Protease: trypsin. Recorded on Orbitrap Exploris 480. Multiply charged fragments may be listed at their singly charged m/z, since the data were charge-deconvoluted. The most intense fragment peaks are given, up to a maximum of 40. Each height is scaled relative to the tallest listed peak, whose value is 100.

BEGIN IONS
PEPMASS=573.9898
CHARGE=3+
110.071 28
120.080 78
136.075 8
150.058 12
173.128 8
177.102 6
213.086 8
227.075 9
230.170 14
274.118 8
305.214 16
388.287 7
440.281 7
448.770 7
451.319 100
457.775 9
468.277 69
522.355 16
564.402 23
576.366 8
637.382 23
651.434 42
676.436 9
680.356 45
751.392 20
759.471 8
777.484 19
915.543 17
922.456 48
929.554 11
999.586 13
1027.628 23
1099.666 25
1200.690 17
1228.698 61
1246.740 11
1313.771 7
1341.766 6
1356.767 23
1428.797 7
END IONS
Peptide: (+304.21)-YPDANGFSLK(+304.21)
Confidence: 0.99
Mods: a TMTpro tag on the N-terminus and a TMTpro tag on K10
Chemical formula: C67[13C]14H124N14[15N]4O22
Error: -0.8 ppm
Share of listed intensity explained: 53%
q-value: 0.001
Precursor neutral mass: 1718.948 Da
Residues whose order the peaks leave open: P2-D3, N5-G6
Assigned peaks: 120.080: immonium F; 136.075: immonium Y; 213.086: internal-PD; 305.214: tag ion; 440.281: a1; 451.319: y1; 468.277: b1; 564.402: y2; 651.434: y3; 680.356: b3; 751.392: b4; 922.456: b6